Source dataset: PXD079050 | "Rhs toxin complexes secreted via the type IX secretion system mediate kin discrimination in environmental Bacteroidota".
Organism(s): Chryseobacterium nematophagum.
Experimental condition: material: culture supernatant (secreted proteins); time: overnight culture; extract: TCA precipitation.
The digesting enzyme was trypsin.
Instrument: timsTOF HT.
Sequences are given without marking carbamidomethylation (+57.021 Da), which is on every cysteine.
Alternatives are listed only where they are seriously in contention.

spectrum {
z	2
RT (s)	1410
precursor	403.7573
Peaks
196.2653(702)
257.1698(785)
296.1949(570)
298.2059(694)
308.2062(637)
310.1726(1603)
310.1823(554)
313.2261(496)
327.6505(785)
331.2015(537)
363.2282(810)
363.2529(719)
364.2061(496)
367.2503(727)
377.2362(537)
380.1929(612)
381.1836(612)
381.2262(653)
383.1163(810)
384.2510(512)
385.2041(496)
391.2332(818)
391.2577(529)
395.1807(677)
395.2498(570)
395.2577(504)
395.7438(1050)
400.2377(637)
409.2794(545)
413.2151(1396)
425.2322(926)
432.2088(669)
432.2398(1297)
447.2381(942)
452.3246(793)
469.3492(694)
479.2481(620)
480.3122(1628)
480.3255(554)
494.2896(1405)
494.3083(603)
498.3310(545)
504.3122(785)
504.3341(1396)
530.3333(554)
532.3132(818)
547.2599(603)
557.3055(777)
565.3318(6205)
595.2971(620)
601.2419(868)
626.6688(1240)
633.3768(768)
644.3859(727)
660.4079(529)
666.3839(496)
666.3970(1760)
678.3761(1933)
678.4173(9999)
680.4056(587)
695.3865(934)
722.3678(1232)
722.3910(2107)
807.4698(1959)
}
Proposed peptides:
- KLALAYK (prob. 90%)
Mass error: -7.6 ppm | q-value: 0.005 | Observed mass: 805.500 Da | Order not fixed by the main ion series: L4-A5
Peak assignments:
b3-NH3 296.1949
y2 310.1726
b3 313.2261
y6-NH3²⁺ 331.2015
precursor-NH3²⁺ 395.2498
b4-NH3 409.2794
b5-NH3 480.3122
y4 494.2896
y5 565.3318
b6 660.4079
y6 678.4173